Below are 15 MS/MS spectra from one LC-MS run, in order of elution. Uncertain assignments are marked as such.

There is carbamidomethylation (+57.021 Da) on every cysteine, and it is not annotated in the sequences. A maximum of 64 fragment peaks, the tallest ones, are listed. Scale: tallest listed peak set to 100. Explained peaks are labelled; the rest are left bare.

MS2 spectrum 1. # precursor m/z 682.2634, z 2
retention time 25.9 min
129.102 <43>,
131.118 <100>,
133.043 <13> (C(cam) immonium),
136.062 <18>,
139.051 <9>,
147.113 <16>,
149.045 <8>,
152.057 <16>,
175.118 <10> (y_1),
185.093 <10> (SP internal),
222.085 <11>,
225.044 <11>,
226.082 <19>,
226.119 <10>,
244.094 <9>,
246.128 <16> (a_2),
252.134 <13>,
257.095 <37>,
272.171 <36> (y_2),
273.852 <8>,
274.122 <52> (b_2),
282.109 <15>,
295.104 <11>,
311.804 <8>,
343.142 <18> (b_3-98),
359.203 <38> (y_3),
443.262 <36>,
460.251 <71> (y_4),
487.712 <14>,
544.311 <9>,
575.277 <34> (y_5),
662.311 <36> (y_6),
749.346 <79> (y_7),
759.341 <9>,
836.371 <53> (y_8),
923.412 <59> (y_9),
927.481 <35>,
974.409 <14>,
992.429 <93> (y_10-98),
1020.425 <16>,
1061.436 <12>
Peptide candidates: {"LCS(ph)SSSSDTSPR": 0.98}
Mass error: -0.0 ppm
Cleavages seen: 10 of 11
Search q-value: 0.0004
Taxon: Mus musculus
Neutral mass: 1362.512 Da

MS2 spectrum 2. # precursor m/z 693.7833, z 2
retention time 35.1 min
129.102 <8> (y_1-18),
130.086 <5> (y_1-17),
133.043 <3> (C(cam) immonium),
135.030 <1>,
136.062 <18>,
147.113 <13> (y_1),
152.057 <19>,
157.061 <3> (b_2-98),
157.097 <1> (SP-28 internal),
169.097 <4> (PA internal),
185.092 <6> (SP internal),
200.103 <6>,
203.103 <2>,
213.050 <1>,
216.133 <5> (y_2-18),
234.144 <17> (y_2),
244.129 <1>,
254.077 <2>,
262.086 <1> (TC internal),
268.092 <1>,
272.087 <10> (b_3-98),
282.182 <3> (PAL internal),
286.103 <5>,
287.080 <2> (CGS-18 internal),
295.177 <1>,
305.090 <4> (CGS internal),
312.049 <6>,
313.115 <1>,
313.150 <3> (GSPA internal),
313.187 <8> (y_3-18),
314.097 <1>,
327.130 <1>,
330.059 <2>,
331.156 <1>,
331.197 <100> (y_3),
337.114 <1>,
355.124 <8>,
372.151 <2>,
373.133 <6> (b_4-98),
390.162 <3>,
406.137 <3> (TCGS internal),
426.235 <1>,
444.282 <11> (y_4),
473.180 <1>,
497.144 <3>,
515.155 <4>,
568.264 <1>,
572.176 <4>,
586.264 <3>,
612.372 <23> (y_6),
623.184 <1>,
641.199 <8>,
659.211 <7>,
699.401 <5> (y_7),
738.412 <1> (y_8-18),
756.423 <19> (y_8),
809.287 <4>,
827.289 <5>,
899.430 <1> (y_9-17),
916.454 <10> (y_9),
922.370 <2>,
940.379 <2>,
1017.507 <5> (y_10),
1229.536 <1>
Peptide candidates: {"SS(ph)DTCGSPALPSK": 0.75, "S(ph)SDTCGSPALPSK": 0.20}
Positional isomers that this scan does not fully resolve.
Taxon: Mus musculus
Neutral mass: 1385.552 Da

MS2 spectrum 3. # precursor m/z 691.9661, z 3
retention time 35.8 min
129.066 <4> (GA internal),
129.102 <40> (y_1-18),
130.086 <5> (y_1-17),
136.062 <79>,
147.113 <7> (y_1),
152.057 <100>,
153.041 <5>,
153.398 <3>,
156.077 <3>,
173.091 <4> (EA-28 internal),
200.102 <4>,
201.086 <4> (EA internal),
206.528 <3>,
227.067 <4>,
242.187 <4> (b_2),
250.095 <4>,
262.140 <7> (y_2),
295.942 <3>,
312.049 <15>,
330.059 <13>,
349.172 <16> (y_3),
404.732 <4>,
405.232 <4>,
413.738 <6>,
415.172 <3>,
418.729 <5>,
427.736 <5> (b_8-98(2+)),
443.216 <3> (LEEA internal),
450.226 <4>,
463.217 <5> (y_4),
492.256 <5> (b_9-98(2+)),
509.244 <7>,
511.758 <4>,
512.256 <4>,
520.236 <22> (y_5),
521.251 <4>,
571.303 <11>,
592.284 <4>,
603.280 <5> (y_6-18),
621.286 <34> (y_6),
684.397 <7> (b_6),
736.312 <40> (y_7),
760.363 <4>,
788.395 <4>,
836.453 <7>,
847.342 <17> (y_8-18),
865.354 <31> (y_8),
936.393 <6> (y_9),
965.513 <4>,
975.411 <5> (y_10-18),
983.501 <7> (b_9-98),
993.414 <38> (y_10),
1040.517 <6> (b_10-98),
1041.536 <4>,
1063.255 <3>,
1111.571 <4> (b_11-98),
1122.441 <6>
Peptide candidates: {"KLEEALS(ph)TEGAEDTGNSDK": 0.95}
Mass error: -1.1 ppm
Cleavages seen: 12 of 18
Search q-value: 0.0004
Taxon: Mus musculus
Neutral mass: 2072.876 Da

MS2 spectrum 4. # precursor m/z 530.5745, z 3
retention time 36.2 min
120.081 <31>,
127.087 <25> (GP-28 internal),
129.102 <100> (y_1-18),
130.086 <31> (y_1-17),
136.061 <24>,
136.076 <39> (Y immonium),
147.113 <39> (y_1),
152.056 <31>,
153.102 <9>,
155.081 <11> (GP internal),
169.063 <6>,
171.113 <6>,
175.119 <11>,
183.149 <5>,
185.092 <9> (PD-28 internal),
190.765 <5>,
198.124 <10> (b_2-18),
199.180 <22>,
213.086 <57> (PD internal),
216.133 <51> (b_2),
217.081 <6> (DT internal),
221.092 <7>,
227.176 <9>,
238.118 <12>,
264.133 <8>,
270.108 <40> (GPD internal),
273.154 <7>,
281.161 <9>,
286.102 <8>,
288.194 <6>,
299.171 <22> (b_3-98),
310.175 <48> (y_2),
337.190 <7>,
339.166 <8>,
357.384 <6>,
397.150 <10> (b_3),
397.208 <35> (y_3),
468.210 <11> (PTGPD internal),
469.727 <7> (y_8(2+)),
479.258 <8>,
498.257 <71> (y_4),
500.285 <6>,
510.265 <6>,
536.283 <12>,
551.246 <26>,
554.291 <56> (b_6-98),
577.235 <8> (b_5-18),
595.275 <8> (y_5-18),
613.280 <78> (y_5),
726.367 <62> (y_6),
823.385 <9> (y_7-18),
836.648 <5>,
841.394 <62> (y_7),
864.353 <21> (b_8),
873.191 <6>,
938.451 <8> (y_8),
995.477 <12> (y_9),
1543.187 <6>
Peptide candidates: {"SKT(ph)PTGPDLDTSYK": 0.80, "S(ph)KTPTGPDLDTSYK": 0.15}
Positional isomers that this scan does not fully resolve.
Taxon: Mus musculus
Neutral mass: 1588.702 Da

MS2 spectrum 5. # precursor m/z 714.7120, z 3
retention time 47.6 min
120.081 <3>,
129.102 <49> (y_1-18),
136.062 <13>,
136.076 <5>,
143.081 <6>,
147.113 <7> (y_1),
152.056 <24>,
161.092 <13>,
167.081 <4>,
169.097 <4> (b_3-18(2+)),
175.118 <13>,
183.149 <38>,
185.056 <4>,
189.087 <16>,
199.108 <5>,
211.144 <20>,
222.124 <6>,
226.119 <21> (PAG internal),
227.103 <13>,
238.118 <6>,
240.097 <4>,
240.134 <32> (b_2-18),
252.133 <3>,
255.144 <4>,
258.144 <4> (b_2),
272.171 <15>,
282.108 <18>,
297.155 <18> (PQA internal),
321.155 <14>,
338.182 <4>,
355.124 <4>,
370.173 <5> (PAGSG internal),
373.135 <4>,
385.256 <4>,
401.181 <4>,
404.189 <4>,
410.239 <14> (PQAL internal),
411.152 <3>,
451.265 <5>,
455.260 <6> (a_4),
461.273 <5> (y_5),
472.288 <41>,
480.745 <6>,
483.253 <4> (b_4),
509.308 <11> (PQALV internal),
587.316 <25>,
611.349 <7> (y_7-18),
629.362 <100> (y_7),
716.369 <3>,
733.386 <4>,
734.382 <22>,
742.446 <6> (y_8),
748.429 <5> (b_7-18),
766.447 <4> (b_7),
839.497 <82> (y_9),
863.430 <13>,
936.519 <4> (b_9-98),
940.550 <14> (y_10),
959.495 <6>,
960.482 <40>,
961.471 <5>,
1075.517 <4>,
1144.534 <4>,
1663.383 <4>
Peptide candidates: {"EKPQALVTS(ph)PATPLPAGSGIK": 0.80, "EKPQALVT(ph)SPATPLPAGSGIK": 0.20}
Positional isomers that this scan does not fully resolve.
Taxon: Mus musculus
Neutral mass: 2141.114 Da

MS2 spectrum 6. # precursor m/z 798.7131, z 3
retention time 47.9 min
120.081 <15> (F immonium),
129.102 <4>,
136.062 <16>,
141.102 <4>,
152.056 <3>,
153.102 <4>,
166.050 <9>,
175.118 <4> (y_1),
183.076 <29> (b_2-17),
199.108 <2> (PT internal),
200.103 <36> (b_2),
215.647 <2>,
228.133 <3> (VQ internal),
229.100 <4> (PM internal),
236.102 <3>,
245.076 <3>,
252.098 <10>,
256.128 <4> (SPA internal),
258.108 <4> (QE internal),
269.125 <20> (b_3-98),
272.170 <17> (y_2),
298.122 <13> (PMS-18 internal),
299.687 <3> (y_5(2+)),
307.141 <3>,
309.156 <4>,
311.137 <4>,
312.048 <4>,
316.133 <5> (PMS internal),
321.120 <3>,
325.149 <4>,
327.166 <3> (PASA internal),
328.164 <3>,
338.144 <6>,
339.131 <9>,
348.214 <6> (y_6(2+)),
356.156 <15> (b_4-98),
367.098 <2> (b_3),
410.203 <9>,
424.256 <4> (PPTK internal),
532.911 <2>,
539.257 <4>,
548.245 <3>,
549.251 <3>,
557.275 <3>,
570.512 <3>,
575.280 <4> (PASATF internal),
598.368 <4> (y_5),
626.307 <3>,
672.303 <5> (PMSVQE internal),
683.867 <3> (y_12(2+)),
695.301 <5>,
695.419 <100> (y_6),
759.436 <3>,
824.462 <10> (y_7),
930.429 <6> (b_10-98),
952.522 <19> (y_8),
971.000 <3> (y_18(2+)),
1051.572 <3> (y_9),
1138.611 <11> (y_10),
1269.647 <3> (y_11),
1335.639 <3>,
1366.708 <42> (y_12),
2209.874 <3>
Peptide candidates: {"AQS(ph)SPASATFPMSVQEPPTKPR": 0.55, "AQSS(ph)PASATFPMSVQEPPTKPR": 0.45}
Positional isomers that this scan does not fully resolve.
Taxon: Mus musculus
Neutral mass: 2393.117 Da

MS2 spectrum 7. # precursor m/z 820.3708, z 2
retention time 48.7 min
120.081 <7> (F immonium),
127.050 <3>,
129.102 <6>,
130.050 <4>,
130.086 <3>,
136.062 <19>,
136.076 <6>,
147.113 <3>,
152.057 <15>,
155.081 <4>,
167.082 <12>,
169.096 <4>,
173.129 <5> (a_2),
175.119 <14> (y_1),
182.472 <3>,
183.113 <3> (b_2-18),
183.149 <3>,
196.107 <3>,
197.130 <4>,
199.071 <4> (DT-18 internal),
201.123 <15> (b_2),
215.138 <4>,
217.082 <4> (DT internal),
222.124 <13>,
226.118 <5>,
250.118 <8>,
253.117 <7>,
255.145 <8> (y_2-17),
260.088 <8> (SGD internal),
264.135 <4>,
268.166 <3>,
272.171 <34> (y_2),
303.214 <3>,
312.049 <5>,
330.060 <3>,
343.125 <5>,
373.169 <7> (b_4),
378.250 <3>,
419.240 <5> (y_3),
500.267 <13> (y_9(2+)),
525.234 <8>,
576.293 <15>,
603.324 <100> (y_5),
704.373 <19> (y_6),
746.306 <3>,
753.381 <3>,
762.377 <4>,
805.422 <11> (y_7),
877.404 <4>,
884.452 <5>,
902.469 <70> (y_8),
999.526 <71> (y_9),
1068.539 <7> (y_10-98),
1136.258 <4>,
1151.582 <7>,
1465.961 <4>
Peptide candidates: {"LSGDTS(ph)PPTTPSFPR": 0.95}
Mass error: -1.2 ppm
Cleavages seen: 10 of 14
Taxon: Mus musculus
Neutral mass: 1638.727 Da

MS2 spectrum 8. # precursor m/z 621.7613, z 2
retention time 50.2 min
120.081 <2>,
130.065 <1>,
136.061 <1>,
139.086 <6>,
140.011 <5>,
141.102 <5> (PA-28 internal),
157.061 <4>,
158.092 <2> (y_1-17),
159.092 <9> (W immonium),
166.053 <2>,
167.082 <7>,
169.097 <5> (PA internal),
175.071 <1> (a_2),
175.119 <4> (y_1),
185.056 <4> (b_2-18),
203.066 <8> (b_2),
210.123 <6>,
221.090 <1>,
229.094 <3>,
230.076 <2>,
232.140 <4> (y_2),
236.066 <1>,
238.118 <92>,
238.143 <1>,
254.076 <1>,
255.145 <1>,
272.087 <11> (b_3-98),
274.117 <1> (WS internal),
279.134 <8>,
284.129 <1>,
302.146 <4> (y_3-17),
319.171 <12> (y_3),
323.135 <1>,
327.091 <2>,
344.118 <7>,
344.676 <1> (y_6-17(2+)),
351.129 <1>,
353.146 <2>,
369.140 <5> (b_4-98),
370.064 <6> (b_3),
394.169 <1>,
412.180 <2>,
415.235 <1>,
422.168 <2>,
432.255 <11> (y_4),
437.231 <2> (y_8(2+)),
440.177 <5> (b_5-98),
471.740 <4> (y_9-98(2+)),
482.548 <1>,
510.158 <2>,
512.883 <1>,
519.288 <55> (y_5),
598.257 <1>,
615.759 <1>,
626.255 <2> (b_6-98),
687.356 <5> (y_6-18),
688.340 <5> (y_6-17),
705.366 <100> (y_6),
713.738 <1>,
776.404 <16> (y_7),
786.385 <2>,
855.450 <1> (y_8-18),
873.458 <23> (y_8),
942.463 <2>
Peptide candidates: {"SDS(ph)PAWSLSGR": 0.99}
Mass error: +0.2 ppm
Cleavages seen: 9 of 10
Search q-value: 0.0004
Taxon: Mus musculus
Neutral mass: 1241.508 Da

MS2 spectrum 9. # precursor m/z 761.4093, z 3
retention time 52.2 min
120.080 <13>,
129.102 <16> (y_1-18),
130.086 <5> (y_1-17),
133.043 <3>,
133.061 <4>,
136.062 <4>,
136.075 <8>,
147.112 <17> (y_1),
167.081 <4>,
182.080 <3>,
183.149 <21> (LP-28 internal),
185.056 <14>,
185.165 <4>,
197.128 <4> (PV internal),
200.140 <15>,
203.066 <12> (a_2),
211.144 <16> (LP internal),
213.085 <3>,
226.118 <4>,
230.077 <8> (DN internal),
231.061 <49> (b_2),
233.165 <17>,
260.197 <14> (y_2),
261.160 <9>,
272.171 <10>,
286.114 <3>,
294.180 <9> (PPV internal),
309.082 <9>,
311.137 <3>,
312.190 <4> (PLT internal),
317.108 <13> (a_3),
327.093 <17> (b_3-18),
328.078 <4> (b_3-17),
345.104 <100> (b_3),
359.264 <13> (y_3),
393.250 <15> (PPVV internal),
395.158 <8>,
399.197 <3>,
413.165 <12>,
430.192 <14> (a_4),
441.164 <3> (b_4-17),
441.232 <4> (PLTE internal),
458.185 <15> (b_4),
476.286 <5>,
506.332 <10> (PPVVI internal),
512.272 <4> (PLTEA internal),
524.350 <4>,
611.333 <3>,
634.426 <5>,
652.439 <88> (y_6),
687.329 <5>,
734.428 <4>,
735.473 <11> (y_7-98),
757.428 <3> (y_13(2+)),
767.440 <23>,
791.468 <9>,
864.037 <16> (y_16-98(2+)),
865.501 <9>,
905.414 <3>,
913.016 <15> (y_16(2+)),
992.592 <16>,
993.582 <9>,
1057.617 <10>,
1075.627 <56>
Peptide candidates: {"DDNLPLTEAVRPKT(ph)PPVVIK": 0.90}
Mass error: -1.0 ppm
Cleavages seen: 8 of 19
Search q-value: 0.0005
Taxon: Mus musculus
Neutral mass: 2281.206 Da

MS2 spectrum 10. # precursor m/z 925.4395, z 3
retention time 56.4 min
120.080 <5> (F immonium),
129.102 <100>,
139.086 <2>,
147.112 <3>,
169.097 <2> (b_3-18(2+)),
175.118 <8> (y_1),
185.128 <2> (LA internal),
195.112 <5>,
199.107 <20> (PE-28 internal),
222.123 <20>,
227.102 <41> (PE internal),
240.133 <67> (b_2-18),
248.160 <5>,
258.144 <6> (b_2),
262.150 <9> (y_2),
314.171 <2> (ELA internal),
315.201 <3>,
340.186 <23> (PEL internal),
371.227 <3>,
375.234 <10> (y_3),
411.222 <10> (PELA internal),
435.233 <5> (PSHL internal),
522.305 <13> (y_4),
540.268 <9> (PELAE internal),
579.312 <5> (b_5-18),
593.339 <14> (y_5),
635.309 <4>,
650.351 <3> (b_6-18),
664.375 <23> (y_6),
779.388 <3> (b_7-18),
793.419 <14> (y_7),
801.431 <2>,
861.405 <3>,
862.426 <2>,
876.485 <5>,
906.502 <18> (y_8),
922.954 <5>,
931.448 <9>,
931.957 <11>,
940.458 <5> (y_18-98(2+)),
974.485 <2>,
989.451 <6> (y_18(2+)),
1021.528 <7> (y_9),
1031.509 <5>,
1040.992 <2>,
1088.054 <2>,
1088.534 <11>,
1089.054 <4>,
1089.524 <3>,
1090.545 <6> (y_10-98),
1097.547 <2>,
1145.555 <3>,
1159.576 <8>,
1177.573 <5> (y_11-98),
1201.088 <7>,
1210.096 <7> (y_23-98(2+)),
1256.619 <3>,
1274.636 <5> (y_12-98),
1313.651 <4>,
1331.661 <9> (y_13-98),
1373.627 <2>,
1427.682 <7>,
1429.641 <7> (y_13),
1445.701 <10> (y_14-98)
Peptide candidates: {"EKPELAEPSHLNGPSS(ph)DLEAAFLSR": 0.80, "EKPELAEPSHLNGPS(ph)SDLEAAFLSR": 0.20}
Positional isomers that this scan does not fully resolve.
Taxon: Mus musculus
Neutral mass: 2773.297 Da

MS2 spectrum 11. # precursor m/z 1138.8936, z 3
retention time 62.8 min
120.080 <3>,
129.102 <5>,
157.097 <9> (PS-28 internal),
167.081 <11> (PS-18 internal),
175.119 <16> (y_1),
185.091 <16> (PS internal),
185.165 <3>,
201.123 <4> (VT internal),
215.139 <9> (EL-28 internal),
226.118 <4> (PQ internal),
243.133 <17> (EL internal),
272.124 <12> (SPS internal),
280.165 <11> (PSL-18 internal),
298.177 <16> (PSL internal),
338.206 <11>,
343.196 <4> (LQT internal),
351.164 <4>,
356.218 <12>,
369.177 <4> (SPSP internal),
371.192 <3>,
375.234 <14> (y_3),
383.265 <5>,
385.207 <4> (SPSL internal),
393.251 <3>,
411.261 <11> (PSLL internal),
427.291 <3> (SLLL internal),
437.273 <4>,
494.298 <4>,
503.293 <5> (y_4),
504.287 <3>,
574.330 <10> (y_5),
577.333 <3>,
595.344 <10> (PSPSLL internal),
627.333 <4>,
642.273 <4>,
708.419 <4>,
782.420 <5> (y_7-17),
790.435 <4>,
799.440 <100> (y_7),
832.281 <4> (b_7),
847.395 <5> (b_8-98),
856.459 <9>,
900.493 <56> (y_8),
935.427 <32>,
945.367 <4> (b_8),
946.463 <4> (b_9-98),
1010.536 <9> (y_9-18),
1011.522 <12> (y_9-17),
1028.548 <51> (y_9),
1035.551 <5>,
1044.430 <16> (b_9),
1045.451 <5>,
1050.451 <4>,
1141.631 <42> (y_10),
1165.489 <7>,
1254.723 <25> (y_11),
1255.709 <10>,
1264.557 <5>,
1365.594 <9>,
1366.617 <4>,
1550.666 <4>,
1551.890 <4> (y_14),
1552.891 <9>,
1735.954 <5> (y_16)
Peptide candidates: {"VDS(ph)PSHELVTSSLCSPSPSLLLQTPQAQSLR": 0.65, "VDSPS(ph)HELVTSSLCSPSPSLLLQTPQAQSLR": 0.20}
Positional isomers that this scan does not fully resolve.
Taxon: Mus musculus
Neutral mass: 3413.659 Da

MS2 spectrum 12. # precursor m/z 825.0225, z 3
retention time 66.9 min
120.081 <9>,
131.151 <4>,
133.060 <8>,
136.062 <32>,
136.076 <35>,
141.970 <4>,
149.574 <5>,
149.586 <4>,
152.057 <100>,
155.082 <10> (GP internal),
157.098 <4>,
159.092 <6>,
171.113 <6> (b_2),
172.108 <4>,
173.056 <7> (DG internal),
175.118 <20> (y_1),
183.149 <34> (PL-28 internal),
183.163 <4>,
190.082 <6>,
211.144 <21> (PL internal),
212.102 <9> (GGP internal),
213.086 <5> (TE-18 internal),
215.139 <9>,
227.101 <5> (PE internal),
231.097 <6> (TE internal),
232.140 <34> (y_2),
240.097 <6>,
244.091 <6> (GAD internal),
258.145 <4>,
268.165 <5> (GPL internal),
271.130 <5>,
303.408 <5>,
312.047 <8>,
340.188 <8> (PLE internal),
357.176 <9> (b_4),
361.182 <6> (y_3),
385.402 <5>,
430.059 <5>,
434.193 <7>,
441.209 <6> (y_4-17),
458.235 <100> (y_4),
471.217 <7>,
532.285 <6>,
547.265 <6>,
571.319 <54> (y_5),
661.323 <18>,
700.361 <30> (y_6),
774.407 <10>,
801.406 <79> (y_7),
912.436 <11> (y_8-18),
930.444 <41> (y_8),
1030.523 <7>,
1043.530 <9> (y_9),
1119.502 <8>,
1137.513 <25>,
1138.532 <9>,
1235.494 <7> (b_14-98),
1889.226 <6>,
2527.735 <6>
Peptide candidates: {"LGADGAGS(ph)TES(ph)LGGPLETELPEGR": 0.65, "LGADGAGST(ph)ES(ph)LGGPLETELPEGR": 0.20, "LGADGAGS(ph)T(ph)ESLGGPLETELPEGR": 0.10}
Positional isomers that this scan does not fully resolve.
Taxon: Mus musculus
Neutral mass: 2472.046 Da

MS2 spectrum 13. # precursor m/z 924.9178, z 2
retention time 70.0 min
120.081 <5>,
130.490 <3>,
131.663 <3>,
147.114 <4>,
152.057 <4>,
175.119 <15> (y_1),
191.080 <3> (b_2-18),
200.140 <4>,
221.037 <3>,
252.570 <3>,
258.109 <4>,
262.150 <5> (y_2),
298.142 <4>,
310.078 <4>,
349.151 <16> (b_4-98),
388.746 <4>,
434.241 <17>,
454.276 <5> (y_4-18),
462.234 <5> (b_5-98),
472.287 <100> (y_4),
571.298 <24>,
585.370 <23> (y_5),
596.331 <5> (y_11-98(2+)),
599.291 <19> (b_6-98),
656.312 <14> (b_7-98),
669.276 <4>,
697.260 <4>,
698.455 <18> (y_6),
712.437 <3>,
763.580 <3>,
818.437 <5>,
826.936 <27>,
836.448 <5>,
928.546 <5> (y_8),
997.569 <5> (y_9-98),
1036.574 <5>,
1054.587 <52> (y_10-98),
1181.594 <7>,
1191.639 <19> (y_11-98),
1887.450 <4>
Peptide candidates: {"(pyro)-QPAS(ph)LHGS(ph)TELLPLSR": 0.98}
Mass error: -0.5 ppm
Cleavages seen: 6 of 15
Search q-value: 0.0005
Taxon: Mus musculus
Neutral mass: 1847.821 Da

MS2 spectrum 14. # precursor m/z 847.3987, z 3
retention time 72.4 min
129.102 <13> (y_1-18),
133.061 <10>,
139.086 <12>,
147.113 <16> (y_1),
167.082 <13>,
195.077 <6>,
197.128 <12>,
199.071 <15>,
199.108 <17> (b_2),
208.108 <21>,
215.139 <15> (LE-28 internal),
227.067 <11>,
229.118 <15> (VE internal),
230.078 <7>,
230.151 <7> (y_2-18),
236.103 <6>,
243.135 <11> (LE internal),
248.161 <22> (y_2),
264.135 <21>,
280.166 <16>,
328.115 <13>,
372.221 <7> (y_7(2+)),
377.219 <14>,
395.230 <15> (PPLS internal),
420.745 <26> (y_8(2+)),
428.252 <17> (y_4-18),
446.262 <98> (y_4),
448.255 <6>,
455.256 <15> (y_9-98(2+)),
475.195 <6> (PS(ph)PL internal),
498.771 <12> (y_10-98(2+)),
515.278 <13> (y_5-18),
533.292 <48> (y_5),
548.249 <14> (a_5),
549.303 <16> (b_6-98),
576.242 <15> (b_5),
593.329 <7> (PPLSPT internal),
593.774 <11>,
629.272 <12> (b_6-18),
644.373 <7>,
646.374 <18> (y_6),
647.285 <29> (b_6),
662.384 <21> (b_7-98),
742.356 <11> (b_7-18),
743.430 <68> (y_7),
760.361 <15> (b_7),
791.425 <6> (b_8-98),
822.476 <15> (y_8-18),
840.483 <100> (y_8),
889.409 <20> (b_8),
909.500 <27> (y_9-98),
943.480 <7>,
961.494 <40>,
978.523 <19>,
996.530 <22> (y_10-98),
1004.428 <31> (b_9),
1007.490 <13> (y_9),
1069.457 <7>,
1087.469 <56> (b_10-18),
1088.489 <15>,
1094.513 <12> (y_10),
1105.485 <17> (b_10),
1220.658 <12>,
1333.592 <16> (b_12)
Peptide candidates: {"TPS(ph)PLALEDTVELSS(ph)PPLSPTTK": 0.95}
Mass error: -0.2 ppm
Cleavages seen: 17 of 22
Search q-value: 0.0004
Taxon: Mus musculus
Neutral mass: 2539.174 Da

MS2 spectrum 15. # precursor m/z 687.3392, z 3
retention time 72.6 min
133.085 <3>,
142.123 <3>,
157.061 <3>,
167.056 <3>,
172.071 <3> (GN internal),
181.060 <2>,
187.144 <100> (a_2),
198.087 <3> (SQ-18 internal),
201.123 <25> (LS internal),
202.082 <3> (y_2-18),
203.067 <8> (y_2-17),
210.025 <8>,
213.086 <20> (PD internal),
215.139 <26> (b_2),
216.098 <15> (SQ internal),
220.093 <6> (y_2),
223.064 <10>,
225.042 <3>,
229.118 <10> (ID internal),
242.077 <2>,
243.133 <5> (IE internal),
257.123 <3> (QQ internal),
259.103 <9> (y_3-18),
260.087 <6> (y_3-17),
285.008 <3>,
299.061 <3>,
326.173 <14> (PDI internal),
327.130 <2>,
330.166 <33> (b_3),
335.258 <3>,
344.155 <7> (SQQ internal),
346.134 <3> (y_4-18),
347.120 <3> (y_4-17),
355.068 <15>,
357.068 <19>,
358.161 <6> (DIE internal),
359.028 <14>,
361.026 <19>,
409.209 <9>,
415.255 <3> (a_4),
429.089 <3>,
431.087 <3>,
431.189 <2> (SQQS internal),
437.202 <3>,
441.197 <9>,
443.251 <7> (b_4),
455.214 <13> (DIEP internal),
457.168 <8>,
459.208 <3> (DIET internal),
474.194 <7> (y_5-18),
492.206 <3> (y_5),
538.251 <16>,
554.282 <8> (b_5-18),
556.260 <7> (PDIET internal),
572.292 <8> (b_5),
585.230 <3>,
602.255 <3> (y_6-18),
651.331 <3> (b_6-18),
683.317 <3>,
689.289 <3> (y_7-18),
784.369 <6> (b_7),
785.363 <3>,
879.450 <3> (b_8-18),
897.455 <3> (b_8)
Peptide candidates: {"TIDIEPDIETLLSQQSGNS": 0.90}
Mass error: +0.0 ppm
Cleavages seen: 8 of 18
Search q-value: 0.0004
Taxon: Mus musculus
Neutral mass: 2058.996 Da

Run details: The sample originates from Mus musculus. Recorded for this sample: material: CD11b+ myeloid bone marrow cells; genotype: Ptpn11 D61G heterozygous; time: 2 h; medium: serum-free medium; extract: TiO2-enriched phosphopeptides. The digesting enzyme was trypsin. Source instrument: Q Exactive.